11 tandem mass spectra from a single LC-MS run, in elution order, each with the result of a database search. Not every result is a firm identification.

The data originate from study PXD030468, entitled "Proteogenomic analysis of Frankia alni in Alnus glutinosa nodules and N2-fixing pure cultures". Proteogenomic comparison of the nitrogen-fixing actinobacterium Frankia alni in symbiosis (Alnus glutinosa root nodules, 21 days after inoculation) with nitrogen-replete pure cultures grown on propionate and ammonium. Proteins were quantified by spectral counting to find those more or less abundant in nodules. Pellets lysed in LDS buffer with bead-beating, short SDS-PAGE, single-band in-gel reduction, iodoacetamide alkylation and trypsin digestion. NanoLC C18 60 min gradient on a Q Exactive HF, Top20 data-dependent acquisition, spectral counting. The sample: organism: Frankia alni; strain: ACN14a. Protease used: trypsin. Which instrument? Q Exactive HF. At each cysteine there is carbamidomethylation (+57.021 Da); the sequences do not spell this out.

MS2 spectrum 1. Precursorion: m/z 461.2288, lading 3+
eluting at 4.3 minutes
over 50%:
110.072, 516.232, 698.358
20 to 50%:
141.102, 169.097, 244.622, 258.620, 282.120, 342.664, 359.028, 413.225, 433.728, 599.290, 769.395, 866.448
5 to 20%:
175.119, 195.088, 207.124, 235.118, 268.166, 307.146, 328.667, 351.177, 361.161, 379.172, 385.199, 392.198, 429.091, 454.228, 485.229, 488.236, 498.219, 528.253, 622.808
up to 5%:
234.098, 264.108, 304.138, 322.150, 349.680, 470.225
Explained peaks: none made
Sequences that fit: none found

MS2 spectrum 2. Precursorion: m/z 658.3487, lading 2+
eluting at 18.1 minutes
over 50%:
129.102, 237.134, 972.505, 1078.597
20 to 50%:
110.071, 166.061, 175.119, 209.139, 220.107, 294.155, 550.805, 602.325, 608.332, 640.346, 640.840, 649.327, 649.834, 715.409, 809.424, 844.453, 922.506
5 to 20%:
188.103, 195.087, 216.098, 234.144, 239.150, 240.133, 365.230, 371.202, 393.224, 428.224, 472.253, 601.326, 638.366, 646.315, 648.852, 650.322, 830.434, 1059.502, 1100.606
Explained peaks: y8 = 972.505, y7 = 844.453, prec-NH3^2 = 649.834, y9^2 = 550.805, y5 = 602.325, y6 = 715.409, y1 = 175.119, b2 = 216.098, y9 = 1100.606, b4 = 472.253, a2 = 188.103, y10^2 = 601.326
Sequences that fit:
1. NTKQEIAEINR - 90%
Calculated mass: 1314.6892 Da; Error: -4.8 ppm; Share of listed intensity explained: 29%; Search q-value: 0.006; Residues the ladder does not order: A7-N10
Looks chimeric with: VHGVIGNPIGHSK (2+, m/z 657.87): y2 = 234.144, b2 = 237.134, b3 = 294.155, y3 = 371.202, b4 = 393.224, y4 = 428.224, y6 = 638.366, y8 = 809.424, y9 = 922.506, y11 = 1078.597

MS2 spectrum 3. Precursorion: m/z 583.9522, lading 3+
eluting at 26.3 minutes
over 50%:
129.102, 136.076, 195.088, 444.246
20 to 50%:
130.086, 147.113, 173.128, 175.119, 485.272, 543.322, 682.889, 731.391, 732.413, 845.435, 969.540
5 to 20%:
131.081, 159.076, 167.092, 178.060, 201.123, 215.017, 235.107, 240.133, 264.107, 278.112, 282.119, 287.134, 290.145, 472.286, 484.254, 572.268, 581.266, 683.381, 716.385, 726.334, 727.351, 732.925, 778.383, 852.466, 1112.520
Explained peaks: none made
Sequences that fit: unassigned

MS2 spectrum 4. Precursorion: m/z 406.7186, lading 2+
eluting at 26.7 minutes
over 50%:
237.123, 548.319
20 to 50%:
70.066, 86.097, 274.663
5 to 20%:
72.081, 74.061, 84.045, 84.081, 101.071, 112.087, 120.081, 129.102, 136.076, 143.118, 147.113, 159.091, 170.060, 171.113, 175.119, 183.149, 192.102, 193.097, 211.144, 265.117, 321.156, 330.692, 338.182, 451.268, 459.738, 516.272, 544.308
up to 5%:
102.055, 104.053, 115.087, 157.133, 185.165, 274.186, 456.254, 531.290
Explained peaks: none made
Sequences that fit: no confident match

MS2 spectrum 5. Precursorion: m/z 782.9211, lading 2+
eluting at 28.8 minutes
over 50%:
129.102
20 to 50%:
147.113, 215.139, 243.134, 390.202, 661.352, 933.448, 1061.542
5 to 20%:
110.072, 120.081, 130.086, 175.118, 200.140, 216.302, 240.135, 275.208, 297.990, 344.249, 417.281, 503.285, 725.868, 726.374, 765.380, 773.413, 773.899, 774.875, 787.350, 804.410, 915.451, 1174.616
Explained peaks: none made
Sequences that fit: not identified

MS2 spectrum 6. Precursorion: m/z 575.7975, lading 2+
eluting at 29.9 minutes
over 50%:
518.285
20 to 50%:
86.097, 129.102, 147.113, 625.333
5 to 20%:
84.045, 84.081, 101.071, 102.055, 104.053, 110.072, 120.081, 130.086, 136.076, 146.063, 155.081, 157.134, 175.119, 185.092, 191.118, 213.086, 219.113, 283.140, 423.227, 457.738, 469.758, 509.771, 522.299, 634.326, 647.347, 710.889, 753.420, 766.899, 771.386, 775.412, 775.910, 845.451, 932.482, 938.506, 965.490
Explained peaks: immonium L/I = 86.097, immonium F = 120.081, y8^2 = 423.227, y6 = 647.347, y8 = 845.451, y1 = 175.119, a2 = 191.118, b2 = 219.113, y9 = 932.482, y9-H2O^2 = 457.738
Sequences that fit:
1. AFSPTTINSGR - 70%

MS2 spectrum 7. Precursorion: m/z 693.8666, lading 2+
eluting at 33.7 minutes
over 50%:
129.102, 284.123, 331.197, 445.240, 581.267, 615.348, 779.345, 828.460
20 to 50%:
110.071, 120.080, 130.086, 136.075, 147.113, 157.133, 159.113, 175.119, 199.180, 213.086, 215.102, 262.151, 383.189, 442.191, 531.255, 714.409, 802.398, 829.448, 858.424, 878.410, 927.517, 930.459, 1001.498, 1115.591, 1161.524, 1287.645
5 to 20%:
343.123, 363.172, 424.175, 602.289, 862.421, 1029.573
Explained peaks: none made
Sequences that fit: no peptide assigned

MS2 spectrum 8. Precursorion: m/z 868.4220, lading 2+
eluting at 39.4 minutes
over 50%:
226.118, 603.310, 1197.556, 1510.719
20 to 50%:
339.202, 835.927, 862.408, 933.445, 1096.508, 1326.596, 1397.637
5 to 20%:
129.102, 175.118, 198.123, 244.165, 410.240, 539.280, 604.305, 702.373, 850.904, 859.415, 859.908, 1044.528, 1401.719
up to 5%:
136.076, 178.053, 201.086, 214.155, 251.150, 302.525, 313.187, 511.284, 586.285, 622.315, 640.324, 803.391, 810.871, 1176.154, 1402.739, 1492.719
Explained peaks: none made
Sequences that fit: no confident match

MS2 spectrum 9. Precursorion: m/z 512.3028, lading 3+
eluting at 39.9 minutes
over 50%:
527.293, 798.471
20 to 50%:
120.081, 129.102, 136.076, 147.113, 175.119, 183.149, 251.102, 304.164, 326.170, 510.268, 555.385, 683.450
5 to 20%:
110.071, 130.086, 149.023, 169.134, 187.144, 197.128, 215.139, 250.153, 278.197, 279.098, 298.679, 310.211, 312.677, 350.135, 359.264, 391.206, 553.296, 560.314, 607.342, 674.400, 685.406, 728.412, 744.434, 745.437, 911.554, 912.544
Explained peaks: none made
Sequences that fit: no peptide assigned

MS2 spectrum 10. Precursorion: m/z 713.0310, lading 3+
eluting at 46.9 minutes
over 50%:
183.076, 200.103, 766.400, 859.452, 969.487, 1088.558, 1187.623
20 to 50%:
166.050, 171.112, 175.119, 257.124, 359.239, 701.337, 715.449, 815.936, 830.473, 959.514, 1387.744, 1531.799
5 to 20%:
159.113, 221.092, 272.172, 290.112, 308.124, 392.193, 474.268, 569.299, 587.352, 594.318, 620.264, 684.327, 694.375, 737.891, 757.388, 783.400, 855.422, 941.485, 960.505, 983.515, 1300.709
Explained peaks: none made
Sequences that fit: none found

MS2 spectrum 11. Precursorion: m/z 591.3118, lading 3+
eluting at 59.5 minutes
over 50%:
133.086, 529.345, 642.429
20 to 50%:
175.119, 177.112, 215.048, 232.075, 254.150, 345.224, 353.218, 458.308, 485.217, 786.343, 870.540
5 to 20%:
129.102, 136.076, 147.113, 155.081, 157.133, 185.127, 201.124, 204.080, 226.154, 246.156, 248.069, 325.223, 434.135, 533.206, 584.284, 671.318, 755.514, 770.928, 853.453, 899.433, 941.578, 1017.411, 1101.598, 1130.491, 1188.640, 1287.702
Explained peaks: y5 = 529.345, y6 = 642.429, y4 = 458.308, y1 = 175.119, y3 = 345.224, b4 = 485.217, int. SCAD = 434.135, y2 = 246.156, b10 = 1130.491, y12 = 1287.702
Sequences that fit:
1. CPNLISCADVLALVAR - 90%
Calculated mass: 1770.9121 Da; Error: +0.9 ppm; Share of listed intensity explained: 39%; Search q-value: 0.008; Residues the ladder does not order: C1-L4, I5-V10